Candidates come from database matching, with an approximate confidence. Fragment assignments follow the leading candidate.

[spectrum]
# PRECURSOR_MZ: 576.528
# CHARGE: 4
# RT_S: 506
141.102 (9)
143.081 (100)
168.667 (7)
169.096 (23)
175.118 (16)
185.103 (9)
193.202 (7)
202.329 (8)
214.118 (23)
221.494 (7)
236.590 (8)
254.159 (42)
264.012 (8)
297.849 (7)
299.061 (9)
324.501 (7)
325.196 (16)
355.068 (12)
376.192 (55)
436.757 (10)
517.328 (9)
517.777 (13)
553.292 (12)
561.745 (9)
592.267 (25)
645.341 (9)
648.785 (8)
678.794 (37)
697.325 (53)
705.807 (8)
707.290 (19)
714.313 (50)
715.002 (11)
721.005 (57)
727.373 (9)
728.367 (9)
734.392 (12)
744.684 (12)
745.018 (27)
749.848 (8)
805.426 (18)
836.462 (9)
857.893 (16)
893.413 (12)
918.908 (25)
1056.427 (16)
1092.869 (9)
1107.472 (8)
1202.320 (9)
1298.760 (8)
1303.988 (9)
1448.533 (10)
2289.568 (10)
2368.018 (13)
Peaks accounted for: 143.081: b2, 721.005: y21+++, 376.192: y3, 697.325: y20+++, 714.313: y13++, 254.159: internal-PR, 678.794: y12++, 745.018: y22+++ M+1, 592.267: y5, 918.908: y18++, 214.118: b3, 169.096: internal-AP, 707.290: y6, 805.426: b9, 175.118: y1, 1056.427: y9, 325.196: internal-APR, 744.684: y22+++, 141.102: internal-AP-CO, 705.807: y13-NH3++
Interpretation: AAAPRPPGSAASGRPHDDTDSNR [99%]
Modified residues: none
Theoretical neutral mass: 2302.0799 Da
Bonds covered: 12 of 22
Source protein: WAS/WASL-interacting protein family member 2 (Wipf2, Q6PEV3)
Location: 120-142
Precursor neutral mass: 2302.083 Da
Stretches of unproven order: P4-R5, P6-S9, S12-R14, P15-D17, T19-D20, S21-N22

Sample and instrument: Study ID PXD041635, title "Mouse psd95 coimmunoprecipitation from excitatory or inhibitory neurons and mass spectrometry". Source species: Mus musculus. Sample details: genotype: PSD95-GFP knock-in, Cre in vGAT inhibitory neurons; neuron type: inhibitory; extract: GFP nanobody pull-down of PSD95 complexes. Proteins were digested with trypsin. The mass spectrometer used was LTQ, with HCD as the fragmentation method.